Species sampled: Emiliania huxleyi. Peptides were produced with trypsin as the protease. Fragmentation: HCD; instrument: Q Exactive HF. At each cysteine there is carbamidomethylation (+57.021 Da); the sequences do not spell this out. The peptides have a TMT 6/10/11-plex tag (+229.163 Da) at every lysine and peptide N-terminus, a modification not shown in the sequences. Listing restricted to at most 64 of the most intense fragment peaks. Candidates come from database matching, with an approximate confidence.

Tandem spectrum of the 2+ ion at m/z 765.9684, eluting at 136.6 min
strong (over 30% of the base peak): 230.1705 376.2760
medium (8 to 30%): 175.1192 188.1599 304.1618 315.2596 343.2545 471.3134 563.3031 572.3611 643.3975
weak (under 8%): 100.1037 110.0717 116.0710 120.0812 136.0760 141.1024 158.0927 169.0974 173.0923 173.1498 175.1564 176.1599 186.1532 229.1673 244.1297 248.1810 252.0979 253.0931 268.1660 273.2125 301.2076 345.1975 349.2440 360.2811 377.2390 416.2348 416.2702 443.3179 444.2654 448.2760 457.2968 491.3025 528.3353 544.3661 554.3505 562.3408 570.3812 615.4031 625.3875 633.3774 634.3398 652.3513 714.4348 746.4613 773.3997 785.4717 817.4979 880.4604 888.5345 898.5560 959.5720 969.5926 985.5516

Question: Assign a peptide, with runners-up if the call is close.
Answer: LQTAAALAADK [near certain, 99%]

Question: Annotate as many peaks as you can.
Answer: {"376.28": "y1", "491.30": "y2", "562.34": "y3", "633.38": "y4", "746.46": "y5", "817.50": "y6", "888.53": "y7", "959.57": "y8", "343.25": "b1", "471.31": "b2", "572.36": "b3", "643.40": "b4", "714.43": "b5", "785.47": "b6", "898.56": "b7", "969.59": "b8", "554.35": "b3-H2O", "625.39": "b4-H2O", "315.26": "a1", "443.32": "a2", "544.37": "a3", "615.40": "a4", "244.13": "internal-TAA", "230.17": "tag ion"}

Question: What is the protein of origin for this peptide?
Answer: Uncharacterized protein (EMIHUDRAFT_447532, R1FSB1), residues 210 to 220.

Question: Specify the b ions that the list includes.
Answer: b1, b2, b3, b4, b5, b6, b7 and b8.

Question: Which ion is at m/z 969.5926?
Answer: m/z 969.5926 represents b8, namely the first 8 residues (LQTAAALA), charge 1+.